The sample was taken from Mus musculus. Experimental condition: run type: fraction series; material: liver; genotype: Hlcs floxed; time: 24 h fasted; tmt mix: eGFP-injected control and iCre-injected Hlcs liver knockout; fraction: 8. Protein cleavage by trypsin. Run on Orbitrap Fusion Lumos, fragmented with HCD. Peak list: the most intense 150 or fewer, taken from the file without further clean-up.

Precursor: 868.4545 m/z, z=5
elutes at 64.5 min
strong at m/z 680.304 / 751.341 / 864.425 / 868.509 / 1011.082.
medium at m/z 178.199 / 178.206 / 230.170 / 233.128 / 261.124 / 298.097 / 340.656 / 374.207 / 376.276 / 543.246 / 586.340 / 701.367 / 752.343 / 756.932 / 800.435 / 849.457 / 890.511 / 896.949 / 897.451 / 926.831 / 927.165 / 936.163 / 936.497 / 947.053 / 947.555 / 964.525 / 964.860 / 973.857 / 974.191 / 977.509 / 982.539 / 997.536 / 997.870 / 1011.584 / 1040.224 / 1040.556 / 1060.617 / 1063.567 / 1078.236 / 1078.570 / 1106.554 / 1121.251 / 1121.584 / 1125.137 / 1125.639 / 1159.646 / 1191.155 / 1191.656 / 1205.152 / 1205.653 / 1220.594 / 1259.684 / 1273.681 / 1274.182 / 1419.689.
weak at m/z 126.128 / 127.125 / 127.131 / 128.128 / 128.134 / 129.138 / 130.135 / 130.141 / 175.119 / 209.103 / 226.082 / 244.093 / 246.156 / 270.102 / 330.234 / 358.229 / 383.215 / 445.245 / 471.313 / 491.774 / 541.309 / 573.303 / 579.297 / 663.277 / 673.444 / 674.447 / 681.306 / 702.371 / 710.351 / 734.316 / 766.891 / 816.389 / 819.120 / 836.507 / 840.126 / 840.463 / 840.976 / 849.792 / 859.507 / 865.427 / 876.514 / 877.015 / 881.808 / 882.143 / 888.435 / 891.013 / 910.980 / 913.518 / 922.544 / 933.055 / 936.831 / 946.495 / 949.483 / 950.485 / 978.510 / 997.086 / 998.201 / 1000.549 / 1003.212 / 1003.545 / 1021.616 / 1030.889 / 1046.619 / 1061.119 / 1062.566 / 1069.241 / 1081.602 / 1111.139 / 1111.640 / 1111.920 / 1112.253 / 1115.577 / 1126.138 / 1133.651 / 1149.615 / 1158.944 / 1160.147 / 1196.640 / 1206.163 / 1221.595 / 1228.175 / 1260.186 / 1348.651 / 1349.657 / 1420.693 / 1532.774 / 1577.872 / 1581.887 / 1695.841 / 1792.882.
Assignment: (tmt)-QIDDVLSVASVRPAVLQVEC(cam)HPYLAQNELIAHC(cam)HAR (0.99)
Elemental formula: C186[13C]4H306N55[15N]O56S2
Calculated monoisotopic mass: 4337.2364 Da
Precursor error: -0.1 ppm
Share of listed intensity explained: 73%
Bond coverage: 30 of 35
Species: Mus musculus
Residues the ladder does not order: V8-R12, P13-A14
Annotated peaks:
reporter ion: 126.128
reporter ion: 127.125
reporter ion: 127.131
reporter ion: 128.128
reporter ion: 128.134
reporter ion: 129.138
reporter ion: 130.135
reporter ion: 130.141
y1: 175.119
int. AH: 209.103
int. NE-H2O: 226.082
cleaved tag: 230.170
int. PY-CO: 233.128
int. NE: 244.093
y2: 246.156
int. PY: 261.124
int. C(cam)H-CO: 270.102
int. C(cam)H: 298.097
a1: 330.234
y5²⁺: 340.656
b1: 358.229
int. PYL: 374.207
y3: 383.215
int. PYLA: 445.245
b2: 471.313
y4: 543.246
int. PYLAQ: 573.303
b3: 586.340
y5-NH3: 663.277
y5: 680.304
y5 iso1: 681.306
b4: 701.367
b4 iso1: 702.371
y12²⁺: 710.351
y6-NH3: 734.316
y6: 751.341
y6 iso1: 752.343
b12²⁺: 756.932
y13²⁺: 766.891
b5: 800.435
b14²⁺: 840.976
b21³⁺: 849.457
b21³⁺ iso1: 849.792
y7: 864.425
y7 iso1: 865.427
b22³⁺: 881.808
b22³⁺ iso1: 882.143
y15-NH3²⁺: 888.435
b15²⁺: 890.511
b15²⁺ iso1: 891.013
y15²⁺: 896.949
y15²⁺ iso1: 897.451
b6: 913.518
b23³⁺: 936.163
b23³⁺ iso1: 936.497
b23³⁺ iso2: 936.831
b16²⁺: 947.053
b16²⁺ iso1: 947.555
b24³⁺: 973.857
b24³⁺ iso1: 974.191
y8: 977.509
y8 iso1: 978.510
b7-H2O: 982.539
b25³⁺: 997.536
b25³⁺ iso1: 997.870
b25³⁺ iso2: 998.201
b7: 1000.549
b17²⁺: 1011.082
b17²⁺ iso1: 1011.584
b26³⁺: 1040.224
b26³⁺ iso1: 1040.556
b18²⁺: 1060.617
b18²⁺ iso1: 1061.119
b27³⁺: 1078.236
b27³⁺ iso1: 1078.570
b8-H2O: 1081.602
y9: 1106.554
b28³⁺: 1121.251
b28³⁺ iso1: 1121.584
b19²⁺: 1125.137
b19²⁺ iso1: 1125.639
b19²⁺ iso2: 1126.138
b29³⁺: 1158.944
b30³⁺: 1196.640
b20²⁺: 1205.152
b20²⁺ iso1: 1205.653
b20²⁺ iso2: 1206.163
y10: 1220.594
y10 iso1: 1221.595
b21²⁺: 1273.681
b21²⁺ iso1: 1274.182
y11: 1348.651
y11 iso1: 1349.657
y12: 1419.689
y12 iso1: 1420.693
y13: 1532.774
y14: 1695.841
y15: 1792.882